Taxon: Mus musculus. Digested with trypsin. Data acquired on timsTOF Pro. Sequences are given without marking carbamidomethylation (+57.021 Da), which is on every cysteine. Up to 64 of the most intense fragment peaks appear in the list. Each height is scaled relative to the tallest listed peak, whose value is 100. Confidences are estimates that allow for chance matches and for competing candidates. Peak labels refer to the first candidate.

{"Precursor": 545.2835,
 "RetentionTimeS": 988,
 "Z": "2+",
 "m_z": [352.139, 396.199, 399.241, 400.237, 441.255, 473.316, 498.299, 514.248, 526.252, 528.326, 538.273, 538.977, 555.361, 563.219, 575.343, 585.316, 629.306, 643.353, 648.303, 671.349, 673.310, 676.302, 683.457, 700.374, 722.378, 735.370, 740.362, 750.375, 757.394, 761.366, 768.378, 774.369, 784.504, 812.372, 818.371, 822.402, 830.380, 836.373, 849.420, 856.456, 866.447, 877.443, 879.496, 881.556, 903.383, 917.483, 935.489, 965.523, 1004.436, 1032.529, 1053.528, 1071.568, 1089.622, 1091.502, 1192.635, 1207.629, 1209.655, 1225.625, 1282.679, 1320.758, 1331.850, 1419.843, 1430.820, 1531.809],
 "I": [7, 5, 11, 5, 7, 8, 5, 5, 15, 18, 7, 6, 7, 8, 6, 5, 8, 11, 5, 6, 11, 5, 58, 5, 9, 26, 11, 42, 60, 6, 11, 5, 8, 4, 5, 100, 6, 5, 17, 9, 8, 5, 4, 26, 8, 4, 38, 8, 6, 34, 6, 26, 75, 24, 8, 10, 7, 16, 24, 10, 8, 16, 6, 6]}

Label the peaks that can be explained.
575.34 [y5], 735.37 [y6], 812.37 [b8-H2O], 822.40 [y7], 830.38 [b8], 917.48 [y8-H2O], 935.49 [y8], 1032.53 [y9]

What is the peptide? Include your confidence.
* GPLSCDSILK	99%

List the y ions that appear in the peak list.
y5, y6, y7, y8 and y9.

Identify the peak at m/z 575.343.
m/z 575.343 = y5; the last 5 residues (DSILK), charge 1+.